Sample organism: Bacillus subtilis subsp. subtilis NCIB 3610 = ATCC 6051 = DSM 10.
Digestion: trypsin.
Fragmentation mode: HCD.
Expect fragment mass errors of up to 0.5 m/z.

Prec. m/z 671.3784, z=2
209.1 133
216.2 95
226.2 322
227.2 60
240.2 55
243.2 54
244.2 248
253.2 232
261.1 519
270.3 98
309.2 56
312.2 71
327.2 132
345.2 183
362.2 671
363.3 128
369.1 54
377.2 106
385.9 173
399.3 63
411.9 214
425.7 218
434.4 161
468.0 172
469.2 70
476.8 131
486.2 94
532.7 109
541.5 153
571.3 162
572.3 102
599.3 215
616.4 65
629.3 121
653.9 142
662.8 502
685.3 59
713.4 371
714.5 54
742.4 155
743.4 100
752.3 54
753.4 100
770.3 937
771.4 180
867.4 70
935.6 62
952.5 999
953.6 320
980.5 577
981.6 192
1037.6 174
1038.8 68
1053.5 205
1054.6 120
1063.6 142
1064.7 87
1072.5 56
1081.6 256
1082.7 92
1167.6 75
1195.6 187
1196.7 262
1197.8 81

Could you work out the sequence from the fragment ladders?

For the precursor at m/z 671.3784 in charge state 2+, the neutral mass is 1340.742 Da.

We read the y series from the C-terminus, starting from water plus a proton (19.018):
y2 261.1: +242.1 = possibly E + L/I, or K/Q + N (order not shown)
y3 362.2: +101.1 = T
y5 572.3: +210.1 = possibly L/I + P (order not shown)
y6 629.3: +57.0 = G
y7 743.4: +114.1 = N
y(n) 1072.5: +329.1 = unidentified residues
Beyond the last y ion, up to the whole peptide (MH+): 269.2 = possibly L/I + R (order not shown)

Here is the b series, read from the N-terminus and starting from a proton (1.007):
b2 270.3: +269.3 = possibly L/I + R (order not shown)
b3 399.3: +129.0 = E
b4 486.2: +86.9 = S
b5 599.3: +113.1 = L/I
b6 713.4: +114.1 = N
b7 770.3: +56.9 = G
b8 867.4: +97.1 = P
b9 980.5: +113.1 = L/I
b10 1081.6: +101.1 = T
b11 1195.6: +114.0 = N
Step from the final b ion to the whole peptide (MH+ - H2O): 128.1 = K/Q

Together the steps give <gap 269.3>ESLNGPLTN(K/Q), with each open stretch written as its mass. L = Leu or Ile.

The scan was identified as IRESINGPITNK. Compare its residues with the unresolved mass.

Gap 269.3 -> IR (269.185)
Peptide mass: 1340.741 Da (calculated).

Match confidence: 99%
Fragment matches: 243.2 y2-H2O | 244.2 y2-NH3 | 253.2 b2-NH3 | 261.1 y2 | 270.3 b2 | 345.2 y3-NH3 | 362.2 y3 | 363.3 y3 M+1 | 385.9 b7 2+ | 399.3 b3 | 434.4 b8 2+ | 486.2 b4 | 571.3 a5 | 572.3 y5 | 599.3 b5 | 629.3 y6 | 662.8 p-H2O 2+ | 685.3 a6 | 713.4 b6 | 714.5 b6 M+1 | 742.4 a7 | 743.4 y7 | 752.3 b7-H2O | 753.4 b7-NH3 | 770.3 b7 | 771.4 b7 M+1 | 867.4 b8 | 980.5 b9 | 981.6 b9 M+1 | 1063.6 b10-H2O | 1064.7 b10-H2O M+1 | 1072.5 y10 | 1081.6 b10 | 1082.7 b10 M+1 | 1167.6 a11 | 1195.6 b11